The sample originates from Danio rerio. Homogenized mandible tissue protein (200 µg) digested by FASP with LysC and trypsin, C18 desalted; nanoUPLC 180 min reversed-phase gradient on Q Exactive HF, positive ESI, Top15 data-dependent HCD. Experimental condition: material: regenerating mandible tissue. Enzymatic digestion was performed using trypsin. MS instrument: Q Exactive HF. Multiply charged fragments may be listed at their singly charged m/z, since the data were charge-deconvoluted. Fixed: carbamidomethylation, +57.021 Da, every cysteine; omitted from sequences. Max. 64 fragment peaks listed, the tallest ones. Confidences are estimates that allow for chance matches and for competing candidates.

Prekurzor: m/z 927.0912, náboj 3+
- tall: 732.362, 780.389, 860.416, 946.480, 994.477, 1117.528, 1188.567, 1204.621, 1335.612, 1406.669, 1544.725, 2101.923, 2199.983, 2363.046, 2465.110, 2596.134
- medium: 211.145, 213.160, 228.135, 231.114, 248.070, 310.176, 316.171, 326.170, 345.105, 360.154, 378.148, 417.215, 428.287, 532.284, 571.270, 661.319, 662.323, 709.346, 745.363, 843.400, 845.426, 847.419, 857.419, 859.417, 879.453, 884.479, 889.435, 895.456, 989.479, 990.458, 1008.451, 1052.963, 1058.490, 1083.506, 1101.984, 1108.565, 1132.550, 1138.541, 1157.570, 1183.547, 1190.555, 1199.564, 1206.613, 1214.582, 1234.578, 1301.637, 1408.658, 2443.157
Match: AIMTYVSCFYHAFAGAEQAETAANR
Chance of being right: 99%
Modified residues: only the fixed ones
Molecular formula: C122H179N33O38S2
Mass error: -0.4 ppm
Cleavages seen: 12 of 24
Observed mass: 2778.252 Da
Order taken from the database: A1-M3, V6-H11, G15-A16, T21-R25
Assigned peaks:
mz,ion
532.28,y5
661.32,y6
732.36,y7
860.42,y8
989.48,y9
1117.53,y11
1188.57,y12
1335.61,y13
1406.67,y14
2199.98,y20
2363.05,y21
316.17,b3
417.22,b4
843.40,y8-NH3
2101.92,b19-NH3